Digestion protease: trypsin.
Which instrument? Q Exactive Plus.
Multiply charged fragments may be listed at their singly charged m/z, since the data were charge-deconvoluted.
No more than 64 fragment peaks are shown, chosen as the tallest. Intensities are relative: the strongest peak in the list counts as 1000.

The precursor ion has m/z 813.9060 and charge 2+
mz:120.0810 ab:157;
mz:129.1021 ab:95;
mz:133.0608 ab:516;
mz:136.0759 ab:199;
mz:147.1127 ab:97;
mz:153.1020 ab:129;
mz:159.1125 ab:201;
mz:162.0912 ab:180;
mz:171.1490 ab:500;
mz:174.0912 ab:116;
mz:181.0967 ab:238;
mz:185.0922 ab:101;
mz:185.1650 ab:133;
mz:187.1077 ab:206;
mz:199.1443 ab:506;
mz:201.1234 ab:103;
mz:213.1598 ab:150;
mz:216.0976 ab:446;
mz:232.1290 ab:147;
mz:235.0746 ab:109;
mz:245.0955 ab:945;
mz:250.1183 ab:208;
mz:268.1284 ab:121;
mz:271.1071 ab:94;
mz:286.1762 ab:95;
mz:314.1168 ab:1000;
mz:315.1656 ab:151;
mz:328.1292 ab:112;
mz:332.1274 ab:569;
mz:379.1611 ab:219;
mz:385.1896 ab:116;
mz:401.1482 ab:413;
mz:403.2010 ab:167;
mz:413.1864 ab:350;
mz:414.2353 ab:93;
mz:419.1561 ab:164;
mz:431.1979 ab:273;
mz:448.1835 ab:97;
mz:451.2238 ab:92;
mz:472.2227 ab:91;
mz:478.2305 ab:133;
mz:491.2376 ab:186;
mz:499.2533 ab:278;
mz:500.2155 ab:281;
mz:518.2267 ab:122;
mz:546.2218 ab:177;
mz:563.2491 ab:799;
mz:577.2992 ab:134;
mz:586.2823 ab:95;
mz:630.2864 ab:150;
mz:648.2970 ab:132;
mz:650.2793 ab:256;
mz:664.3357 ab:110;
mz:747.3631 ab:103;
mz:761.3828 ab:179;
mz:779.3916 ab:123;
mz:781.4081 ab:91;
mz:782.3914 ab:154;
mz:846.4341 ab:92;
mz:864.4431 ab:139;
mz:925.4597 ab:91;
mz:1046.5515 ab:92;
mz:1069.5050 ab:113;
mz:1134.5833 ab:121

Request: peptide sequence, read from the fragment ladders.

Charge 2+ and m/z 813.9060 put the neutral mass of the precursor at 1625.797 Da.

For the y series, read from the C-terminus and start from water plus a proton (19.018):
y1 133.0608: +114.0430 = N
y2 232.1290: +99.0682 = V
y(n) 563.2491: +331.1201 = a gap, left open
y(n) 650.2793: +87.0302 = S
Whole peptide (MH+) minus the last y ion: 976.53 = a gap, left open

b ions, from the N-terminus, starting at a proton (1.007):
b2 199.1443: +198.1370 = a mass that would fit V + V
b3 286.1762: +87.0319 = S
b4 414.2353: +128.0591 = Q
b5 577.2992: +163.0639 = Y
b6 664.3357: +87.0365 = S
b8 864.4431: +200.1074 = a gap that could be L/I + S, or T + V

From b 864.4431, y 650.2793 and the neutral mass: 113.09 = L/I

Combined: [198.1370 Da]SQYS[200.1074 Da]LS[331.1201 Da]VN. These steps give only the mass of each gap. Read L as L or I.

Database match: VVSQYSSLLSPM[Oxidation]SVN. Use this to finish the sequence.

The gap of 198.1370 is VV, calculated 198.137.
The gap of 200.1074 is SL, calculated 200.116.
The gap of 331.1201 is PM[Oxidation]S, calculated 331.120.
Calculated mass 1625.797 Da; observed 1625.797 Da.

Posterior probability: 99%
Annotated peaks: 133.0608 (y1), 232.1290 (y2), 563.2491 (y5), 650.2793 (y6), 199.1443 (b2), 286.1762 (b3), 414.2353 (b4), 577.2992 (b5), 664.3357 (b6), 864.4431 (b8), 448.1835 (y4-H2O), 499.2533 (y5-CH4SO), 546.2218 (y5-NH3), 586.2823 (y6-CH4SO), 846.4341 (b8-H2O), 1046.5515 (b10-H2O), 171.1490 (a2), 314.1168 (int(SPM[Oxidation]-H2O)), 315.1656 (int(VSQ)), 332.1274 (int(SPM[Oxidation])), 379.1611 (int(SQY)), 419.1561 (int(SPM[Oxidation]S)), 431.1979 (int(PM[Oxidation]SV)), 478.2305 (int(VSQY)), 136.0759 (Y immonium)